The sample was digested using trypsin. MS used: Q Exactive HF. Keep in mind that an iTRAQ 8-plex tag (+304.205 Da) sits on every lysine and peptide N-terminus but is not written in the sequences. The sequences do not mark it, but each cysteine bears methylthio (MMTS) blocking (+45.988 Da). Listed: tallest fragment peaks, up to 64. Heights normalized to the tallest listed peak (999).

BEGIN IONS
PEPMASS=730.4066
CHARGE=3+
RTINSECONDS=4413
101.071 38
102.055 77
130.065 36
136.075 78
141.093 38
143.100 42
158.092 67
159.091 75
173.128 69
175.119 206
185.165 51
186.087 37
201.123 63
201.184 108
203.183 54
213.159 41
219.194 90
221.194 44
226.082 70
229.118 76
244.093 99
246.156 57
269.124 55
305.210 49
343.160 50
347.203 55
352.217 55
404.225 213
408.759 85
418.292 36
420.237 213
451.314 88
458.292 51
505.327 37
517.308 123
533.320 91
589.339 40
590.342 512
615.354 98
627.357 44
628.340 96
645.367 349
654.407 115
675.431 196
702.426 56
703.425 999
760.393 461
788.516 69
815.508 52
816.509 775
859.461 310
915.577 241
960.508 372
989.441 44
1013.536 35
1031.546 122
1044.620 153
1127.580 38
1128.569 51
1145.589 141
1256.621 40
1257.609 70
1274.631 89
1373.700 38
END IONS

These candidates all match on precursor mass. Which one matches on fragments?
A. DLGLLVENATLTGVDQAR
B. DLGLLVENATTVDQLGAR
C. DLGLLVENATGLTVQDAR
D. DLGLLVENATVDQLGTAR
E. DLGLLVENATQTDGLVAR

Chosen: D (DLGLLVENATVDQLGTAR). Matched b and y ions stand at 15 for A, 15 for B, 15 for C, 20 for D and 15 for E.

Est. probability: 99%
Peak labels: 101.071: Q immonium, 102.055: E immonium, 158.092: y1-NH3, 173.128: internal TV-CO, 175.119: y1, 185.165: internal LV-CO, 186.087: internal NA, 201.123: internal TV, 213.159: internal LV, 226.082: internal EN-H2O, 229.118: internal VE, 244.093: internal EN, 246.156: y2, 305.210: intact tag, 343.160: internal VEN, 347.203: y3, 404.225: y4, 420.237: b1, 505.327: a2, 517.308: y5, 533.320: b2, 590.342: b3, 627.357: y6-H2O, 628.340: y6-NH3, 645.367: y6, 675.431: a4, 703.425: b4, 760.393: y7, 788.516: a5, 816.509: b5, 859.461: y8, 915.577: b6, 960.508: y9, 1013.536: y10-H2O, 1031.546: y10, 1044.620: b7, 1127.580: y11-H2O, 1128.569: y11-NH3, 1145.589: y11, 1256.621: y12-H2O, 1257.609: y12-NH3, 1274.631: y12, 1373.700: y13